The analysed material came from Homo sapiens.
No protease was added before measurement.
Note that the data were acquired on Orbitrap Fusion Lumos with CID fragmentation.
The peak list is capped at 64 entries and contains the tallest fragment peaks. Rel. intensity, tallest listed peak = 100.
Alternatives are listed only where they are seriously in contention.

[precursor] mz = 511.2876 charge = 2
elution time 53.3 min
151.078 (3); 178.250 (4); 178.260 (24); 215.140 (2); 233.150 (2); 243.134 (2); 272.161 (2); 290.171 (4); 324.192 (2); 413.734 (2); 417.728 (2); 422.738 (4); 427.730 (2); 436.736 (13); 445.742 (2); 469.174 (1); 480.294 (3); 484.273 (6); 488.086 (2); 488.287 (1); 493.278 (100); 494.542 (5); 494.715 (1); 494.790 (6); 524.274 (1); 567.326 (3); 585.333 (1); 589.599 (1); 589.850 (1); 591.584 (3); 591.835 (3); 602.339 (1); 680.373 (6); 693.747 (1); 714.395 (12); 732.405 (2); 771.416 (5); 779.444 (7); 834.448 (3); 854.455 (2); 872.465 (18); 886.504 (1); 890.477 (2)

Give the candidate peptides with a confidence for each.
EIVRSFGTL (very strong, 99%)

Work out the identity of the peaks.
y2 233.150
y3 290.171
y5 524.274
y6 680.373
y7 779.444
b2 243.134
b5 585.333
b6 732.405
b8 890.477
b8^2 445.742
y3-H2O 272.161
b3-H2O 324.192
b4-H2O 480.294
b5-H2O 567.326
b6-H2O 714.395
b7-H2O 771.416
b8-H2O 872.465
b8-H2O^2 436.736
a2 215.140